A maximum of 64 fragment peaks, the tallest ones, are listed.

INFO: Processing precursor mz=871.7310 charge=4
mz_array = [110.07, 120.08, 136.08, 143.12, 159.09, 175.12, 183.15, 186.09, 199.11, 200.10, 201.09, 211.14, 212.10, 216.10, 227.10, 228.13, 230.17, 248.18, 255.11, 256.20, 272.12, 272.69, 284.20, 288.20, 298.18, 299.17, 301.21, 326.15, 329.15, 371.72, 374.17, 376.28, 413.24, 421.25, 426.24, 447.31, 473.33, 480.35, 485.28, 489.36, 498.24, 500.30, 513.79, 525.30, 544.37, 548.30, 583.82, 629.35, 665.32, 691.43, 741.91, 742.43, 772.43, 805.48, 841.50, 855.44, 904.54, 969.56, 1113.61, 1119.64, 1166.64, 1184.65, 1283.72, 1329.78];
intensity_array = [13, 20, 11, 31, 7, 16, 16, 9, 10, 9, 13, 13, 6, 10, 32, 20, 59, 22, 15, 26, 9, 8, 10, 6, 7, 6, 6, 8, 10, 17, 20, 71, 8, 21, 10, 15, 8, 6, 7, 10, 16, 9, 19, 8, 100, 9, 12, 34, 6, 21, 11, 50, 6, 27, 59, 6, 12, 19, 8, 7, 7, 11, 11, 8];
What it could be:
1) (tmt)-AAQELVQGSAVQAEAVPEFPLSQVNFPAK(tmt) (high)
Modified residues: a TMT 6/10/11-plex tag on the N-terminus and a TMT 6/10/11-plex tag on K29
Molecular formula: C152[13C]8H253N37[15N]2O47
Calculated monoisotopic mass: 3482.8815 Da
Matched intensity: 70%
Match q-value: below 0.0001
Residues the ladder does not order: A2-Q3, G8-S9, Q12-F19, P20-L21, S22-Q23
Peak labels:
- y1 +K(tmt), 376.28
- y2 +A, 447.31
- y3 +P, 544.37
- y3^2, 272.69
- y4 +F, 691.43
- y5 +N, 805.48
- y6 +V, 904.54
- y8 +SQ, 1119.64
- y10 +PL, 1329.78
- b1 +(tmt)-A, 301.21
- b3 +AQ, 500.30
- b4 +E, 629.35
- b5 +L, 742.43
- b6 +V, 841.50
- b7 +Q, 969.56
- b9 +GS, 1113.61
- b10 +A, 1184.65
- b11 +V, 1283.72
- b10-H2O, 1166.64
- int. PL-CO, 183.15
- int. QG, 186.09
- int. PE-CO, 199.11
- int. AQ, 200.10
- int. AE, 201.09
- int. PL, 211.14
- int. SQ, 216.10
- int. PE, 227.10
- int. VQ, 228.13
- int. AEA, 272.12
- int. PLS, 298.18
- int. AVQ, 299.17
- int. AQE, 329.15
- int. PEF, 374.17
- int. PLSQ, 426.24
- int. PLSQV, 525.30
- imm F, 120.08
- whole tag, 230.17

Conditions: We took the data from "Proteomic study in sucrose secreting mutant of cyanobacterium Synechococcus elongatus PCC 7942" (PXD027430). Sample origin: Synechococcus elongatus PCC 7942 = FACHB-805. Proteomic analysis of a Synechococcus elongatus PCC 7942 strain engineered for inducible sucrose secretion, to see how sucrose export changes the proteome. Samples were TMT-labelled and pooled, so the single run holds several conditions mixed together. Sample details: strain: PCC 7942. Proteins were digested with trypsin. Measured on Q Exactive HF.